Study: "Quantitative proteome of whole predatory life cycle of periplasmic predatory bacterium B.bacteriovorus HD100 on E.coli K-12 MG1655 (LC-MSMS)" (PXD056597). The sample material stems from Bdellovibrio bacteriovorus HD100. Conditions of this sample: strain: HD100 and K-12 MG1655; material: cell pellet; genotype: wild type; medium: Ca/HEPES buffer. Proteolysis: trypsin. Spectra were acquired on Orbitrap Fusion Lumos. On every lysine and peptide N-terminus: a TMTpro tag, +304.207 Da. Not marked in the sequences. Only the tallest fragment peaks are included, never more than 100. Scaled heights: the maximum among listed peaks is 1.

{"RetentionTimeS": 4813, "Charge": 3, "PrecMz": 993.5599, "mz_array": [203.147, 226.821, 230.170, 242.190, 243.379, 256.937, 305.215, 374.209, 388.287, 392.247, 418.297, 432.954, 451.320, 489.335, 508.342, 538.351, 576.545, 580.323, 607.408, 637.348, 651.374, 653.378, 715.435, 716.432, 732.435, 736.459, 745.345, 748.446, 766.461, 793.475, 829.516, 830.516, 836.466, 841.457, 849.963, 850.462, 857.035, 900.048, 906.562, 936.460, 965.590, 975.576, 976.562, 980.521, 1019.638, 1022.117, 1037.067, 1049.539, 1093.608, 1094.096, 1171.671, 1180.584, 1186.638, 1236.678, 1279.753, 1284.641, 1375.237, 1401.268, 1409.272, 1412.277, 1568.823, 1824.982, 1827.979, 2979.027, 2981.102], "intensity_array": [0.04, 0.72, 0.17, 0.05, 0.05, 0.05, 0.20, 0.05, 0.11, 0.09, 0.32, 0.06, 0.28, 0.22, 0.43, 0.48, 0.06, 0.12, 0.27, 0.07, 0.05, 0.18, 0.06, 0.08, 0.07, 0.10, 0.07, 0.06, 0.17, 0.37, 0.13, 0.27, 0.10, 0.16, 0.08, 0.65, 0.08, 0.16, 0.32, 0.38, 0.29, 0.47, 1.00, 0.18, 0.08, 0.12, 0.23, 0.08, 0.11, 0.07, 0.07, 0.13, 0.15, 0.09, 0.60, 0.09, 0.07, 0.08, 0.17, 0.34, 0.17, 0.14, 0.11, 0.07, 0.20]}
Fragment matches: 305.22 = tag ion, 374.21 = internal-PYI, 392.25 = b1, 451.32 = y1, 508.34 = y2, 580.32 = b3, 607.41 = y3, 637.35 = b4, 736.46 = y4, 793.48 = y5, 841.46 = b11-18^2, 850.46 = b11^2, 900.05 = y11^2, 906.56 = y6, 936.46 = b7, 980.52 = b13^2, 1019.64 = y7, 1022.12 = y13^2, 1037.07 = b14^2, 1049.54 = b8, 1093.61 = b15^2, 1171.67 = y16^2, 1180.58 = b9, 1186.64 = b17^2, 1279.75 = y9
Call: STSGPSDLMSKPYILGEVGK
Confidence in the match: 0.99
Other contenders: none found
Modified residues: only the fixed ones; Chemical formula: C114[13C]21H223N25[15N]6O40S; Mass error: -1.2 ppm; Share of listed intensity explained: 43%; Cleavages seen: 14 of 19; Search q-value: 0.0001; Precursor neutral mass: 2977.658 Da; Residues the ladder does not order: T2-S3, P5-D7, S10-K11, P12-Y13